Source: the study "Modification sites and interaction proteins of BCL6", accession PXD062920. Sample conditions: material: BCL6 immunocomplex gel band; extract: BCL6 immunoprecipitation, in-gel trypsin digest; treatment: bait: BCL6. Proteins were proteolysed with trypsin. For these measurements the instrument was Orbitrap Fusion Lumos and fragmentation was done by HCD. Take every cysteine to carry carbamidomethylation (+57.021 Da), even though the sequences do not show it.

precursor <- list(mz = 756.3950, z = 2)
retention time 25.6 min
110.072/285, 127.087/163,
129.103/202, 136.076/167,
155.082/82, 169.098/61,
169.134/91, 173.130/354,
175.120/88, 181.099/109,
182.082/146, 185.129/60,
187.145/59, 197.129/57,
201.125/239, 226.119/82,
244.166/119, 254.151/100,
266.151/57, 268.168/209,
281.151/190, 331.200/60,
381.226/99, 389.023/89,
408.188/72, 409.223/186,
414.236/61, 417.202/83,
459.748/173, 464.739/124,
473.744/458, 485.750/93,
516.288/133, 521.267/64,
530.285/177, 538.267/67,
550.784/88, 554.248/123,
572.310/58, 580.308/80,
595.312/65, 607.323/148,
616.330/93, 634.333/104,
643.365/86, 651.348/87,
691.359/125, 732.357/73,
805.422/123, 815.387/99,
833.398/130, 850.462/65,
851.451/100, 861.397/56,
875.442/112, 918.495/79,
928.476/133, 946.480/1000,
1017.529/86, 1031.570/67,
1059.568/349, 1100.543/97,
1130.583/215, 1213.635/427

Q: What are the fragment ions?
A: 182.08: y1 | 281.15: y2 | 409.22: b4 | 634.33: b6 | 691.36: b7 | 875.44: b9 | 946.48: b10 | 473.74: b10^2 | 1059.57: b11 | 530.29: b11^2 | 616.33: b13^2 | 197.13: b2-H2O | 254.15: b3-H2O | 928.48: b10-H2O | 464.74: b10-H2O^2 | 1213.64: b13-H2O | 607.32: b13-H2O^2 | 187.15: a2 | 244.17: a3 | 381.23: a4 | 1031.57: a11 | 127.09: internal GP-CO | 155.08: internal GP | 173.13: internal TV-CO | 185.13: internal AL | 201.13: internal TV | 226.12: internal PQ | 538.27: internal PQGPSA | 110.07: imm(H) | 136.08: imm(Y)

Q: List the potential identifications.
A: ITGHPQGPSALATVY (confidence 99%)

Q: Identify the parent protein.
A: Testis-expressed protein 10 (TEX10, Q9NXF1), residues 915 to 929.

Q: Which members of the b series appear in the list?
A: b4, b6, b7, b9, b10, b11 and b13.

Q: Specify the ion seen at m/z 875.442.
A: m/z 875.442 = b9; the first 9 residues (ITGHPQGPS), charge 1+.